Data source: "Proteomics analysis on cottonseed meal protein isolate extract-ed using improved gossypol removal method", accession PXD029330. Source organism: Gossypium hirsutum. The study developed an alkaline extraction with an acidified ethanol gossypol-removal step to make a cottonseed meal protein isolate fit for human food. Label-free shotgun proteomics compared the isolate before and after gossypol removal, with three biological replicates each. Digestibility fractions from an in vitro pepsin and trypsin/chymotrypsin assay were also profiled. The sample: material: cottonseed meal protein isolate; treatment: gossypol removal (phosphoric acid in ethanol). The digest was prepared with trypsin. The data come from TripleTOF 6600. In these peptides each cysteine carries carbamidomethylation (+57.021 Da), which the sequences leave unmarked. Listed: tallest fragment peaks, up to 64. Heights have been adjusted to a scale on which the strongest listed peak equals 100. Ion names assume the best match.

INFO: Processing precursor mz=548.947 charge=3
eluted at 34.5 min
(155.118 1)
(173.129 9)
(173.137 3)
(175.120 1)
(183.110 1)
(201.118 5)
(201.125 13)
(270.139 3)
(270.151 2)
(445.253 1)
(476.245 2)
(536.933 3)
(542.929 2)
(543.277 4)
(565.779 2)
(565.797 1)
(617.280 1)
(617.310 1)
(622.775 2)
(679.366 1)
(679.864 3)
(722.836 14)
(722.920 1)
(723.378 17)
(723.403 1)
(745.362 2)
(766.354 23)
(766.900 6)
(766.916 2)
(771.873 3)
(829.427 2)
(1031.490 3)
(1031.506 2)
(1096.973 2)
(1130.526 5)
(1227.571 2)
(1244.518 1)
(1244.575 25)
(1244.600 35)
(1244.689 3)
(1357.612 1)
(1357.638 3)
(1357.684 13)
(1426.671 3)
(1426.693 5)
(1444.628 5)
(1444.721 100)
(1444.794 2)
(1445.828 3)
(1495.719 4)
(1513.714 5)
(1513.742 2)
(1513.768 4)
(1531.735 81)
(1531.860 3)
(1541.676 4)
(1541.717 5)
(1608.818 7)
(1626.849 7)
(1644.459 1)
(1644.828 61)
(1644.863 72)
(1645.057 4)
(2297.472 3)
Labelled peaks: 173.129 a2, 175.120 y1, 183.110 b2-H2O, 201.125 b2, 543.277 p-NH3³⁺, 565.779 y9²⁺, 1031.490 y8, 1227.571 y10-NH3, 1244.600 y10, 1357.684 y11, 1426.693 y12-H2O, 1444.721 y12, 1513.742 y13-H2O, 1531.735 y13, 1644.828 p
Peptide candidates: {"LSSINVENVEDNRR": "99%"}
PTMs: none; Formula: C66H113N23O26; Monoisotopic mass: 1643.8227 Da; Precursor neutral mass: 1643.819 Da; Residues whose order the peaks leave open: E7-R13